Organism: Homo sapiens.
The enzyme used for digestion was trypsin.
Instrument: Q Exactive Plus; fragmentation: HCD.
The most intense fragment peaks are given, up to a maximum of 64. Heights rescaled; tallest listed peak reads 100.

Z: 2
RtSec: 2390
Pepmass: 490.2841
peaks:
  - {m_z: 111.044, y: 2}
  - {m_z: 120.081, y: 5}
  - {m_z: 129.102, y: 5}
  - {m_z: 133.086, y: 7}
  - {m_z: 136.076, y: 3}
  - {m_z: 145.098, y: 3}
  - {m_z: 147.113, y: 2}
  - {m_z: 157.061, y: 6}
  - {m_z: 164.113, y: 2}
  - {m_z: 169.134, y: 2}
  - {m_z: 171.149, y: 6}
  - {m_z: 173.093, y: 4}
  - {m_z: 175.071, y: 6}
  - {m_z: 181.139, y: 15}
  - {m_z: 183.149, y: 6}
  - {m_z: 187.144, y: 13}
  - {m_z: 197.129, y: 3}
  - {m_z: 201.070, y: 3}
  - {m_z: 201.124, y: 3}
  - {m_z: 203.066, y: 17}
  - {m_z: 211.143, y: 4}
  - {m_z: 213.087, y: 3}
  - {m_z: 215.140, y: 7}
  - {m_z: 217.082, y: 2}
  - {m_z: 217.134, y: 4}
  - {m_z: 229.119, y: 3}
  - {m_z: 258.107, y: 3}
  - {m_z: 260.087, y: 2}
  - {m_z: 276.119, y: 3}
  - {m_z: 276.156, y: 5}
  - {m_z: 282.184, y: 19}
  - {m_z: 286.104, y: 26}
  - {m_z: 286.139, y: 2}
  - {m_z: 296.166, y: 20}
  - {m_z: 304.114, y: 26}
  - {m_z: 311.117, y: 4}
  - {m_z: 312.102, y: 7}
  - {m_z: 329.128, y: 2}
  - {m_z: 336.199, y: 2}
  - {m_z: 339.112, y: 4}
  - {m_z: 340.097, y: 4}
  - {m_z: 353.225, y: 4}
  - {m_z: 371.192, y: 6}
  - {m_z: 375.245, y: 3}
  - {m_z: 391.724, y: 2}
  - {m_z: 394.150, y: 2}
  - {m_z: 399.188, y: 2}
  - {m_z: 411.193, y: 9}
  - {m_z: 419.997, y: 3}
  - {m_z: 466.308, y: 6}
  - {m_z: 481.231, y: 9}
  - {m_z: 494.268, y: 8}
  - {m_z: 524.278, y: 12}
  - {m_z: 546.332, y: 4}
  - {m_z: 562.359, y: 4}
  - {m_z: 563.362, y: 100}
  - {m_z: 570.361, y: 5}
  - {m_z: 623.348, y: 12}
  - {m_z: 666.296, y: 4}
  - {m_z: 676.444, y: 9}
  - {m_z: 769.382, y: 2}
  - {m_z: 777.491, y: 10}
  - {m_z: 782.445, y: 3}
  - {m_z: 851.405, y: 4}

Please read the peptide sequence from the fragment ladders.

The neutral mass calculated from the precursor m/z 490.2841 and charge 2+ is 978.554 Da.

The y ladder begins at 19.018 (water plus a proton) and is read from the C-terminus:
y1 181.139: +162.121 = R(+6.02)
y2 282.184: +101.045 = T
y3 353.225: +71.041 = A
y4 466.308: +113.083 = L/I
y5 563.362: +97.054 = P
y6 676.444: +113.082 = L/I
y7 777.491: +101.047 = T
Interval from the last y ion to the full peptide (MH+): 202.07 = possibly A + M, or C + V, or D + S (order not shown)

The b ladder begins at 1.007 (a proton) and is read from the N-terminus:
b2 203.066: +202.059 = possibly A + M, or C + V, or D + S (order not shown)
b3 304.114: +101.048 = T

So far the sequence reads <gap 202.059>TLPLATR(+6), with masses in place of the unread parts. I and L are not distinguished.

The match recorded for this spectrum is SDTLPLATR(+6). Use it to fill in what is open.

202.059 = SD (calculated 202.059)
Whole peptide: calculated 978.544 Da, measured 978.554.

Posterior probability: 0.90
Interpreted peaks: 563.362: y5, 304.114: b3, 286.104: b3-18, 282.184: y2, 203.066: b2, 181.139: y1, 187.144: int(TL-28), 777.491: y7, 676.444: y6, 215.140: int(TL), 175.071: a2, 466.308: y4, 183.149: int(LP-28), 353.225: y3, 173.093: int(AT), 546.332: y5-17, 211.143: int(LP), 276.119: a3, 197.129: int(TL-18), 145.098: int(AT-28), 164.113: y1-17, 399.188: b4-18, 217.082: int(DT), 336.199: y3-17